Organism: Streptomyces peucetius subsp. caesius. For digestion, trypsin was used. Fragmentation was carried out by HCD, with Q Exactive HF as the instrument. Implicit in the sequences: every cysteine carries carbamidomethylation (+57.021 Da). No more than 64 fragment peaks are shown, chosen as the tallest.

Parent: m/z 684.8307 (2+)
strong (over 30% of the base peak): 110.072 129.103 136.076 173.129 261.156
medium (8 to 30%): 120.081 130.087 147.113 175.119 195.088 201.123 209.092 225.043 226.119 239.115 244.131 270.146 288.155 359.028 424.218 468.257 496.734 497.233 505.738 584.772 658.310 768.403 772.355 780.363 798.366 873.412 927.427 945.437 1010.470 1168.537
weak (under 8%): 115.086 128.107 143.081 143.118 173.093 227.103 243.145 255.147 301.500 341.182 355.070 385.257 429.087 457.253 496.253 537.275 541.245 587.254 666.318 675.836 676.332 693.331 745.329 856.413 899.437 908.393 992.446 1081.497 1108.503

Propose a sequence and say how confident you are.
SISAHTNSFYNK
P(correct): 99%

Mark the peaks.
[(173.129, "a2"), (129.103, "y1-H2O"), (110.072, "immonium H"), (136.076, "immonium Y"), (261.156, "y2"), (201.123, "b2"), (147.113, "y1"), (873.412, "y7"), (1168.537, "y10"), (120.081, "immonium F"), (130.087, "y1-NH3"), (244.131, "y2-NH3"), (270.146, "b3-H2O"), (1010.470, "y8"), (424.218, "y3"), (505.738, "y8++"), (584.772, "y10++"), (497.233, "y8-NH3++"), (772.355, "y6"), (780.363, "b8-H2O"), (927.427, "b9-H2O"), (945.437, "b9"), (658.310, "y5"), (288.155, "b3"), (468.257, "a5"), (496.734, "y8-H2O++"), (798.366, "b8"), (239.115, "internal HT"), (1081.497, "y9"), (1108.503, "b10"), (676.332, "precursor-H2O++ isotope"), (693.331, "b7-H2O"), (496.253, "b5"), (675.836, "precursor-H2O++"), (992.446, "y8-H2O"), (341.182, "b4-H2O"), (243.145, "y2-H2O")]